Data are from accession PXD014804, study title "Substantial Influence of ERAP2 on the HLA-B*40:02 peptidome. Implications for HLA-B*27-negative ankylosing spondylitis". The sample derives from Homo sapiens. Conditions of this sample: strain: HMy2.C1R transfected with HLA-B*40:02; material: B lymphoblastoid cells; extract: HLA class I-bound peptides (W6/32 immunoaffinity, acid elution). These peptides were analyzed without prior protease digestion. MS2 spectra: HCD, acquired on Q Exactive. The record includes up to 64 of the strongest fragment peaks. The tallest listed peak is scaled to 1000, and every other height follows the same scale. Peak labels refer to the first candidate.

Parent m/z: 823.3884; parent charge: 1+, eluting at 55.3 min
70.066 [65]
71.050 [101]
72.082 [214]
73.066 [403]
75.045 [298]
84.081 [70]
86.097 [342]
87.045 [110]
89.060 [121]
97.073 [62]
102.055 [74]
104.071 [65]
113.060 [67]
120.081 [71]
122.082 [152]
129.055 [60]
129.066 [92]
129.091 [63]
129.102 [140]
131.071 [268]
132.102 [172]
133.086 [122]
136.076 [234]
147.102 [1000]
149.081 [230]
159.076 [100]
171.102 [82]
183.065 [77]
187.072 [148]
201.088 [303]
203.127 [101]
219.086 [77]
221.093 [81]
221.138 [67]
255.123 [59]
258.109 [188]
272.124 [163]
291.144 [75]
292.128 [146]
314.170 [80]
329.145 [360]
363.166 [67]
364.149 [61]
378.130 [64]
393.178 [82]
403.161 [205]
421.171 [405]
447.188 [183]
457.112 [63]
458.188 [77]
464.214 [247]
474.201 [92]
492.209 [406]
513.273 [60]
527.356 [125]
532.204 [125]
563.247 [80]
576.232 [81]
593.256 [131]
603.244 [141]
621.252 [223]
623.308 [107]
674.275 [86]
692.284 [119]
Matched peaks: y1 132.102; y6 623.308; b2 201.088; b3 364.149; b4 421.171; b5 492.209; b6 621.252; b7 692.284; y3-H2O 314.170; b4-H2O 403.161; b5-H2O 474.201; b6-H2O 603.244; b7-H2O 674.275; a4 393.178; a5 464.214; a6 593.256; internal-GAE 258.109; internal-AEA 272.124; internal-YGA 292.128; internal-GAEA 329.145; imm. L/I 86.097; imm. E 102.055; imm. Y 136.076
ID: AEYGAEAL
ID confidence: leaning, 75%
Could also be: TDGFAEAI (doubtful, 10%)
More than one sequence is compatible with the scan.